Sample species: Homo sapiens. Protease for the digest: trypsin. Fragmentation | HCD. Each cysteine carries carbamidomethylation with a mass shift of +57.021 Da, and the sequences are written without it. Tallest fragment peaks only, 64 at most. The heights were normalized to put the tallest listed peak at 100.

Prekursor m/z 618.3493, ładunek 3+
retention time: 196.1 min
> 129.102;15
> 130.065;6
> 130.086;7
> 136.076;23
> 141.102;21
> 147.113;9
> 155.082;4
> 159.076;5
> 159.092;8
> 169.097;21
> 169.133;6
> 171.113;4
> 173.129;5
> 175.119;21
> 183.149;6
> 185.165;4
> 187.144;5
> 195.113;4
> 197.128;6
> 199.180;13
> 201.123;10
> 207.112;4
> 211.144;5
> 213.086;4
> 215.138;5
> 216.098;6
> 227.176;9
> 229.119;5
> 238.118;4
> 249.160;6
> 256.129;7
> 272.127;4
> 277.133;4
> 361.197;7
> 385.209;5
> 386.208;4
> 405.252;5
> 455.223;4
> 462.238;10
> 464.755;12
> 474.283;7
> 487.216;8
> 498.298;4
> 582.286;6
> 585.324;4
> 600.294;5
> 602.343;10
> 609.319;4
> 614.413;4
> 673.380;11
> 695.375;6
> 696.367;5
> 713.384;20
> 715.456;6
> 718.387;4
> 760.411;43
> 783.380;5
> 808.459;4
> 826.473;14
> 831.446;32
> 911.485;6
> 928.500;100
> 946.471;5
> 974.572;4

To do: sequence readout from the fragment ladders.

The 3+ precursor ion, m/z 618.3493, has neutral mass 1852.026 Da.

y ladder as read from the C-terminus, with water plus a proton (19.018) as the base:
y1 175.119: +156.101 = R
y2 361.197: +186.078 = W
y3 474.283: +113.086 = L/I
y4 602.343: +128.060 = Q
y5 673.380: +71.037 = A
y6 760.411: +87.031 = S
y7 831.446: +71.035 = A
y8 928.500: +97.054 = P
From the last y ion to the whole peptide (MH+): 924.53 = residues left unassigned

b series, N-terminal residue first, counted from a proton (1.007):
b2 227.176: +226.169 = perhaps L/I + L/I
b 713.384: +486.208 = residues left unassigned
b 826.473: +113.089 = L/I

Given the precursor mass, the b ion at 826.473 and the y ion at 928.500 break bonds that are 99.07 apart: V

Putting the steps together: [gap 226.169][gap 486.208]LVPASAQLWR. This is not a full sequence. L = Leu or Ile.

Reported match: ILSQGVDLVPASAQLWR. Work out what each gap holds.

226.169: IL, 226.168 by calculation
486.208: SQGVD, 486.207 by calculation
The peptide's calculated mass is 1852.021 Da.

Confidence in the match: confident, 99%
Identified fragments:
internal-PA-CO: 141.10
internal-AS: 159.08
imm. W: 159.09
internal-PA: 169.10
internal-VP-CO: 169.13
internal-LS-CO: 173.13
y1: 175.12
internal-VP: 197.13
a2: 199.18
internal-LS: 201.12
internal-SQ: 216.10
b2: 227.18
internal-DL: 229.12
internal-PAS-H2O: 238.12
internal-PAS: 256.13
internal-GVD: 272.13
y2: 361.20
internal-GVDL: 385.21
internal-PASAQ: 455.22
y8++: 464.76
y3: 474.28
y4: 602.34
y5: 673.38
b7-H2O: 695.38
b7: 713.38
y6: 760.41
b8-H2O: 808.46
b8: 826.47
y7: 831.45
y8: 928.50